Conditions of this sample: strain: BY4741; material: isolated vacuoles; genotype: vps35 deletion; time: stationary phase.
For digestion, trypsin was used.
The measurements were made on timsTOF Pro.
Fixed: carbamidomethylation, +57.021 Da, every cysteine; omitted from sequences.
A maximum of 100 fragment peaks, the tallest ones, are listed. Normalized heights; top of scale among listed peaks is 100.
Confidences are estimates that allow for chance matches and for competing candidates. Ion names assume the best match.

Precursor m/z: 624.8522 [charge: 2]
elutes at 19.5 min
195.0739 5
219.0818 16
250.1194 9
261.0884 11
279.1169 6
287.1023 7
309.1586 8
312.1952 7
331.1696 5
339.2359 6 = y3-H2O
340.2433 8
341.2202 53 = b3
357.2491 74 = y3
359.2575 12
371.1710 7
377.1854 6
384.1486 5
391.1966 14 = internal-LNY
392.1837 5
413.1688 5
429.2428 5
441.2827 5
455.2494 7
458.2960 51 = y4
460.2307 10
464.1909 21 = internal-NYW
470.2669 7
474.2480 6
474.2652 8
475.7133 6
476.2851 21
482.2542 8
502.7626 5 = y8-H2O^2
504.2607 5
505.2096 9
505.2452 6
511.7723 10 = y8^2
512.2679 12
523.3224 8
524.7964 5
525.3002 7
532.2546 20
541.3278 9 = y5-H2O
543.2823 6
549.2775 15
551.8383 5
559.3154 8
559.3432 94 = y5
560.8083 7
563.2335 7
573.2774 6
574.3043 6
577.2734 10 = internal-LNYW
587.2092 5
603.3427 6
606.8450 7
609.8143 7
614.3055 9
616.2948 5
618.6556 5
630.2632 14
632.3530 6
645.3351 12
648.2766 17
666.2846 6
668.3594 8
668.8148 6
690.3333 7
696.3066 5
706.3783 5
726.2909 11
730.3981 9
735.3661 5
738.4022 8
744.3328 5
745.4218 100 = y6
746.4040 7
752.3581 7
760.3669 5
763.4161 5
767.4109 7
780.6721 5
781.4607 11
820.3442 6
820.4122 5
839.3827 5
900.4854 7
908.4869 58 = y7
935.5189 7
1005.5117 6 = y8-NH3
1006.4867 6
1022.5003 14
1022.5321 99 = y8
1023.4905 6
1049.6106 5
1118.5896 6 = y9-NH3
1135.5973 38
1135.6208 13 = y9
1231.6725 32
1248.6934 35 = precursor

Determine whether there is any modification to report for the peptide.
No modifications to list.

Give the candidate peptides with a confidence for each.
ILNYWTTPLK
Posterior probability: 0.99

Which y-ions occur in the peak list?
y3, y4, y5, y6, y7, y8 and y9.

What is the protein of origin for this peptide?
Protein PSP2 (PSP2, P50109), residues 184 to 193.